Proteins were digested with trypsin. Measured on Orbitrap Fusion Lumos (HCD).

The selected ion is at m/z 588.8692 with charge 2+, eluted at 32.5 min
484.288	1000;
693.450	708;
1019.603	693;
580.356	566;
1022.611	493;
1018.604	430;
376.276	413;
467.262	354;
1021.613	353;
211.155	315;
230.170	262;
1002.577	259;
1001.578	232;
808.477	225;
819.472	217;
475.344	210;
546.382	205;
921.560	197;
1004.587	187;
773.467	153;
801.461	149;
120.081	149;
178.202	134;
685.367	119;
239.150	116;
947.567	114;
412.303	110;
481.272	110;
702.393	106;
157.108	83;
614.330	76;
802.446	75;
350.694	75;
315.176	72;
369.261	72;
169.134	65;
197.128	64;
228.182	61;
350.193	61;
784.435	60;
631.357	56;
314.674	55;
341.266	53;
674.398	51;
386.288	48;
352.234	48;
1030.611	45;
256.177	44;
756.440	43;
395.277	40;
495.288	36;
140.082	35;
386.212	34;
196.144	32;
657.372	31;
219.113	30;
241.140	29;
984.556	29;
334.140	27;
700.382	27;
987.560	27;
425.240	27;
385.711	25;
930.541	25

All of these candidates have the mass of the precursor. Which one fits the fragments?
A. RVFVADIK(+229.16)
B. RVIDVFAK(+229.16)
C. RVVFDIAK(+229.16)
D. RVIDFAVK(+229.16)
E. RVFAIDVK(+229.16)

D, namely RVIDFAVK(+229.16). b and y ions matched in the spectrum: 4 for A, 8 for B, 4 for C, 12 for D and 7 for E.

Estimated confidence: almost certain
Fragment assignments: b(4) (484.288), y(4) (693.450), p-NH3 2+ (580.356), y(1) (376.276), b(4)-NH3 (467.262), intact tag (230.170), y(5) (808.477), y(2) (475.344), y(3) (546.382), y(6) (921.560), a(7) (773.467), b(7) (801.461), imm. F (120.081), b(6)-NH3 (685.367), b(2)-NH3 (239.150), b(6) (702.393), b(5)-NH3 (614.330), b(3) (369.261), a(2) (228.182), b(7)-NH3 (784.435), b(5) (631.357), a(3) (341.266), a(6) (674.398), b(3)-NH3 (352.234), b(2) (256.177), FA internal (219.113), DFA internal (334.140)